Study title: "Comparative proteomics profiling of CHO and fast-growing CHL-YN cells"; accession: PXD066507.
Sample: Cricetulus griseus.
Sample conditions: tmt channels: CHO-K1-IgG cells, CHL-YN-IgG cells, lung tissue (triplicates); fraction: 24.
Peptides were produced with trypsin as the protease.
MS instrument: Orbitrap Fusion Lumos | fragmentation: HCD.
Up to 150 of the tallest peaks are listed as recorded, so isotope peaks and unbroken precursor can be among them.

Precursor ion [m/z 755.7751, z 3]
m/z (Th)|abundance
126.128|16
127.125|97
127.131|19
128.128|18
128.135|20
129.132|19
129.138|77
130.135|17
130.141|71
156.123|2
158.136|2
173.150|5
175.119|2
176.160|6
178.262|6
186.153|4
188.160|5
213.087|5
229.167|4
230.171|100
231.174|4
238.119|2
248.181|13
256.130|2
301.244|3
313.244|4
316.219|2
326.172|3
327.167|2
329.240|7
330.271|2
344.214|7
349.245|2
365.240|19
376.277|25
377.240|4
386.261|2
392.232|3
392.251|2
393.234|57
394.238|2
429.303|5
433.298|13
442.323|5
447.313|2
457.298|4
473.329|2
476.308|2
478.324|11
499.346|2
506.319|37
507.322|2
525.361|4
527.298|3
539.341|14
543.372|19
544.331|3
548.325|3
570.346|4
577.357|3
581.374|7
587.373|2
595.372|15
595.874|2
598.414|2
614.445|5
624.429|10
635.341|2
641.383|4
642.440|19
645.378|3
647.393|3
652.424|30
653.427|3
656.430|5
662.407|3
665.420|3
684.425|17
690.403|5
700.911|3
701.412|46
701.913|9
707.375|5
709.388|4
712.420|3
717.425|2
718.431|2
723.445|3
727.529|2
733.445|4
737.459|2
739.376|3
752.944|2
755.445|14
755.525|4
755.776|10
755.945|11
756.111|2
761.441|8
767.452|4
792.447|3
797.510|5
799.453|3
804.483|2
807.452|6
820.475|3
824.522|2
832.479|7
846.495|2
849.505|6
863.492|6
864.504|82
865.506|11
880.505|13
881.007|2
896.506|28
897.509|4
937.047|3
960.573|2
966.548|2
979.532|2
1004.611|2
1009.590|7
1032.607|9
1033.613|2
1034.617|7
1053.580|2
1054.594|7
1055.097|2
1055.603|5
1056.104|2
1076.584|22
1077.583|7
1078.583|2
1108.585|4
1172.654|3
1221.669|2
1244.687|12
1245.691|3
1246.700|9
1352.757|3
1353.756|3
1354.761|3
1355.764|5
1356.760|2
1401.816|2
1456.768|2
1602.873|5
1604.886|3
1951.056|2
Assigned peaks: y(1) +K(tmt) 376.277, y(2) +Y 539.341, y(3) +L 652.424, y(4) +D 767.452, y(5) +P 864.504, y(6) +D 979.532, y(7) +P 1076.584, y(8)^2 +K(tmt) 717.425, y(9)^2 +A 752.944, y(12)^2 +PSA 880.505, y(13)^2 +L 937.047, b(1) +(tmt)-Y 393.234, b(2) +L 506.319, b(4) +PS 690.403, b(5) +A 761.441, b(6) +A 832.479, b(7)^2 +K(tmt) 595.372, b(9) +PD 1401.816, b(9)^2 701.412, b(11)^2 +PD 807.452, y(5)-H2O 846.495, a(1) 365.240, a(2) 478.324, a(4) 662.407, a(5) 733.445, a(6) 804.483, parent^3 755.776, int. PD 213.087, int. PSA-H2O 238.119, int. PSA 256.130, int. PDL 326.172, int. PSAA 327.167, int. AK(tmt) 429.303, int. K(tmt)PD 570.346, int. SAAK(tmt) 587.373, int. AK(tmt)PD 641.383, int. PSAAK(tmt) 684.425, cleaved tag 230.171, reporter ion 126.128, reporter ion 127.125, reporter ion 127.131, reporter ion 128.128, reporter ion 128.135, reporter ion 129.132, reporter ion 129.138, reporter ion 130.135, reporter ion 130.141, cleaved tag isotope 231.174, b(1) isotope 394.238, b(2) isotope 507.322, b(7)^2 isotope 595.874, y(3) isotope 653.427, b(9)^2 isotope 701.913, parent^3 isotope 756.111, y(5) isotope 865.506, y(12)^2 isotope 881.007, y(7) isotope 1077.583, y(7) 2nd isotope 1078.583
ID: (tmt)-YLPSAAK(tmt)PDPDLYK(tmt) [0.99]
Molecular formula: C98[13C]12H172N19[15N]3O28
Monoisotopic mass: 2264.3025 Da
Error: +0.4 ppm
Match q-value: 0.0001
Observed mass: 2264.303 Da